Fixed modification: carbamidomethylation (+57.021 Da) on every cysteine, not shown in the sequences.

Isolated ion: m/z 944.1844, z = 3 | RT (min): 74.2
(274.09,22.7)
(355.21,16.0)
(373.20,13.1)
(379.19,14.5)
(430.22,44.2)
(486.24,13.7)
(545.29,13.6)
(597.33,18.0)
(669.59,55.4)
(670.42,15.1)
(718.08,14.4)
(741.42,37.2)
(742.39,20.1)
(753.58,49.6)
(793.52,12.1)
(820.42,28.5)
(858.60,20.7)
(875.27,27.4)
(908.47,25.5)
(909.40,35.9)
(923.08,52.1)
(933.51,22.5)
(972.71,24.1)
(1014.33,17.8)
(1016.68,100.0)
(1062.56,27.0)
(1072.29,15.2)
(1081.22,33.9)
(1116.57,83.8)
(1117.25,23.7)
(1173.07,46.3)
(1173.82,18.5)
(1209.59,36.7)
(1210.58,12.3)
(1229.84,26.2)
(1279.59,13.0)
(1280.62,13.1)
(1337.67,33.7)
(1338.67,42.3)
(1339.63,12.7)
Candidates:
#1 TGDVLLAEPADFESLLLSR[+10.0083]PVLEGLR[+10.0083] | 90%
Formula: C114[13C]12H208N24[15N]8O40
Calculated mass: 2829.5391 Da
Mass error: -2.7 ppm
Cleavages seen: 10 of 25
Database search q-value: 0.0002
Protein's organism: Homo sapiens
Annotated peaks:
(274.09,22.7) [b3]
(355.21,16.0) [y3]
(373.20,13.1) [b4]
(379.19,14.5) [?]
(430.22,44.2) [?]
(486.24,13.7) [b5]
(545.29,13.6) [?]
(597.33,18.0) [y5]
(669.59,55.4) [?]
(670.42,15.1) [?]
(718.08,14.4) [?]
(741.42,37.2) [?]
(742.39,20.1) [?]
(753.58,49.6) [?]
(793.52,12.1) [y7]
(820.42,28.5) [y22³⁺]
(858.60,20.7) [?]
(875.27,27.4) [y15²⁺]
(908.47,25.5) [?]
(909.40,35.9) [?]
(923.08,52.1) [?]
(933.51,22.5) [?]
(972.71,24.1) [?]
(1014.33,17.8) [?]
(1016.68,100.0) [y18²⁺]
(1062.56,27.0) [?]
(1072.29,15.2) [y19-H2O²⁺]
(1081.22,33.9) [y19²⁺]
(1116.57,83.8) [y20²⁺]
(1117.25,23.7) [?]
(1173.07,46.3) [y21²⁺]
(1173.82,18.5) [?]
(1209.59,36.7) [?]
(1210.58,12.3) [?]
(1229.84,26.2) [y22²⁺ or b23-H2O²⁺]
(1279.59,13.0) [y23²⁺]
(1280.62,13.1) [?]
(1337.67,33.7) [?]
(1338.67,42.3) [?]
(1339.63,12.7) [?]

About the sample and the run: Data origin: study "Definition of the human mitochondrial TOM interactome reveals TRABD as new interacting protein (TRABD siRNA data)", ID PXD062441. The biological material was derived from Homo sapiens. Protein cleavage by trypsin. Instrument: Orbitrap Ascend (fragmentation by HCD). MS2 resolution: low (0.5 m/z tolerance).